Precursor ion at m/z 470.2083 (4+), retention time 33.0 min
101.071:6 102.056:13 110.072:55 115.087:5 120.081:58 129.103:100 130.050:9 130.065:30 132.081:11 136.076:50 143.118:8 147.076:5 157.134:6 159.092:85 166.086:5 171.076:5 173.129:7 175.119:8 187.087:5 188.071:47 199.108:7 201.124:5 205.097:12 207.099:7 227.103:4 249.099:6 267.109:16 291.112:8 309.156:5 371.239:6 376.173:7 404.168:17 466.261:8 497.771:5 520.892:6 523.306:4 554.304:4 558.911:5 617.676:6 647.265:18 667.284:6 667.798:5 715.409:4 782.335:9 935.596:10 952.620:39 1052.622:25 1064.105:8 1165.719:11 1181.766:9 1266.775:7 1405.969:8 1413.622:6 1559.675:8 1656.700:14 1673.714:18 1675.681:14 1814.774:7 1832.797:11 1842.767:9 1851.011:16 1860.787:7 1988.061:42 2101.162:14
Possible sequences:
  [Acetyl]-SHHWGYSKHNGPENW | high
Mods: acetylation on the N-terminus; Error: +0.6 ppm; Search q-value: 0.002; Order not fixed by the main ion series: W4-G5, Y6-G11, P12-E13
Ions assigned:
101.071 6 n/a
102.056 13 a1
110.072 55 imm H
115.087 5 n/a
120.081 58 n/a
129.103 100 n/a
130.050 9 b1
130.065 30 n/a
132.081 11 n/a
136.076 50 imm Y
143.118 8 n/a
147.076 5 n/a
157.134 6 n/a
159.092 85 imm W
166.086 5 n/a
171.076 5 n/a
173.129 7 n/a
175.119 8 n/a
187.087 5 y1-H2O
188.071 47 n/a
199.108 7 n/a
201.124 5 n/a
205.097 12 y1
207.099 7 n/a
227.103 4 n/a
249.099 6 b2-H2O
267.109 16 b2
291.112 8 n/a
309.156 5 n/a
371.239 6 n/a
376.173 7 a3
404.168 17 b3
466.261 8 n/a
497.771 5 n/a
520.892 6 n/a
523.306 4 n/a
554.304 4 n/a
558.911 5 n/a
617.676 6 n/a
647.265 18 b5
667.284 6 b11++
667.798 5 n/a
715.409 4 n/a
782.335 9 n/a
935.596 10 n/a
952.620 39 n/a
1052.622 25 n/a
1064.105 8 n/a
1165.719 11 n/a
1181.766 9 n/a
1266.775 7 n/a
1405.969 8 n/a
1413.622 6 b12-NH3
1559.675 8 b13
1656.700 14 b14-NH3
1673.714 18 b14
1675.681 14 n/a
1814.774 7 n/a
1832.797 11 n/a
1842.767 9 n/a
1851.011 16 n/a
1860.787 7 n/a
1988.061 42 n/a
2101.162 14 n/a

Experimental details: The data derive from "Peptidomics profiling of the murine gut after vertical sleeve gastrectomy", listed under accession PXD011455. Sample from Mus musculus. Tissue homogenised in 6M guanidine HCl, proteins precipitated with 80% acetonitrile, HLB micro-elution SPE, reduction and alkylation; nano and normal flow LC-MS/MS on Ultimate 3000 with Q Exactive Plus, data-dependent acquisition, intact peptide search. The sample: extract: 80% acetonitrile supernatant, HLB solid phase extraction, reduced and alkylated peptides. Digestion protocol: none (no protease).